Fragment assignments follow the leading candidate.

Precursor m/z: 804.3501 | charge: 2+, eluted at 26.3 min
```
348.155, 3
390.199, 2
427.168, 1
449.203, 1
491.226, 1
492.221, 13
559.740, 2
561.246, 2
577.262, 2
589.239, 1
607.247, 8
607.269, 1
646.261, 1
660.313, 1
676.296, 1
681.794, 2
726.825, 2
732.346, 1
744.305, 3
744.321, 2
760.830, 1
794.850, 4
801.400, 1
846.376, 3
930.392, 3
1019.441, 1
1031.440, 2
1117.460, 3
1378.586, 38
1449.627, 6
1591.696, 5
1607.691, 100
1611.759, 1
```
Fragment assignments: 348.155 = int(PYS) | 449.203 = int(PYST) | 492.221 = y4 | 559.740 = y9++ | 577.262 = b6 | 589.239 = y5-H2O | 607.247 = y5 | 744.305 = y6 | 760.830 = y13++ | 846.376 = b8-H2O | 930.392 = y7 | 1031.440 = y8 | 1378.586 = y11 | 1449.627 = y12 | 1607.691 = precursor
Peptide call: SAAPYSTWHN(+0.98)GMER [firm, 99%]
Mods: deamidation on N10; Formula: C69H98N20O23S; Theoretical neutral mass: 1606.6834 Da; Precursor mass error: +1.4 ppm; Bond coverage: 9 of 13; Protein: M14 peptidase-family protein (CCNA_01036, A0A0H3C6B8); Position in protein: 325-338; Observed mass: 1606.686 Da

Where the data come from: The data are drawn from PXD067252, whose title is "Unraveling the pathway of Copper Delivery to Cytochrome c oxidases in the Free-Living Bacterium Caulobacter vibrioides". Organism: Caulobacter vibrioides NA1000. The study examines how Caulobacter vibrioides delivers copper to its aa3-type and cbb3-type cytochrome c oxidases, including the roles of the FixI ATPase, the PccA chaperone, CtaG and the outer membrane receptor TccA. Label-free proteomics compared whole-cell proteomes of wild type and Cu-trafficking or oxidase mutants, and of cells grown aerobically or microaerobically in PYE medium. Sample details: strain: NA1000; material: whole cells. Cleaved with trypsin. The measurements were made on timsTOF Pro.